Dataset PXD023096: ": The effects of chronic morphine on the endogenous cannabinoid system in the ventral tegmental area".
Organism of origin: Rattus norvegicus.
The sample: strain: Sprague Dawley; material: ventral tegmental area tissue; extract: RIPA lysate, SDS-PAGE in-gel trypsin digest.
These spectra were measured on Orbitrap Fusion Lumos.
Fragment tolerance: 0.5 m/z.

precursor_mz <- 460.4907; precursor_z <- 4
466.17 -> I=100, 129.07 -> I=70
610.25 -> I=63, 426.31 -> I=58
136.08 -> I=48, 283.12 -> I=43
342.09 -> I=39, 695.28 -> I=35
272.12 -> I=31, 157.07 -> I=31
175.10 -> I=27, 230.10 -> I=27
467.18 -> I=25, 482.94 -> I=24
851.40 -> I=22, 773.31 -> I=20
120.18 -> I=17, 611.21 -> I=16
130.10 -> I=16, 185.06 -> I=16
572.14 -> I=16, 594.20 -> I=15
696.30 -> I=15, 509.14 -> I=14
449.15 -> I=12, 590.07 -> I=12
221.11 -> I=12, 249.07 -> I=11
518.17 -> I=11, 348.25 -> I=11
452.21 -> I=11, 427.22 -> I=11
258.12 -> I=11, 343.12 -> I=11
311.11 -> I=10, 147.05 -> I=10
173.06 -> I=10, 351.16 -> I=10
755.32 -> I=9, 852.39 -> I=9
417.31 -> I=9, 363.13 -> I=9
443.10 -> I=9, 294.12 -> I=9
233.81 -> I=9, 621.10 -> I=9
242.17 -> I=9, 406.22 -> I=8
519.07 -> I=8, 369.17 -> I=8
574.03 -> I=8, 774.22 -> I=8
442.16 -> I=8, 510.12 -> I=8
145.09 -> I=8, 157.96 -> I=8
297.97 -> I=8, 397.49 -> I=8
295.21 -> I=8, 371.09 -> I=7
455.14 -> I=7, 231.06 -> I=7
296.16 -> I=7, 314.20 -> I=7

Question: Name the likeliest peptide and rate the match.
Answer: M[Oxidation]TPEDLTAIGVTKPGHR
Conf.: firm, 99%

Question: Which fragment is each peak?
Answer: y(1) at 175.10; y(3) at 369.17; y(3)++ at 185.06; y(4) at 466.17; y(5) at 594.20; y(6) at 695.28; y(6)++ at 348.25; y(8) at 851.40; y(8)++ at 426.31; y(9)++ at 482.94; y(10)++ at 518.17; b(2) at 249.07; b(5) at 590.07; y(1)-H2O at 157.07; y(2)-H2O at 294.12; y(3)-H2O at 351.16; y(4)-NH3 at 449.15; b(5)-H2O at 572.14; b(15)-H2O++ at 755.32; a(2) at 221.11; y(8)-H2O++ or y(12)+++ at 417.31; y(4) 13C at 467.18; y(6) 13C at 696.30; y(8) 13C at 852.39

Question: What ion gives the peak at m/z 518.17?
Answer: The peak at m/z 518.17 belongs to y(10)++, i.e. the last 10 residues (AIGVTKPGHR), charge 2+.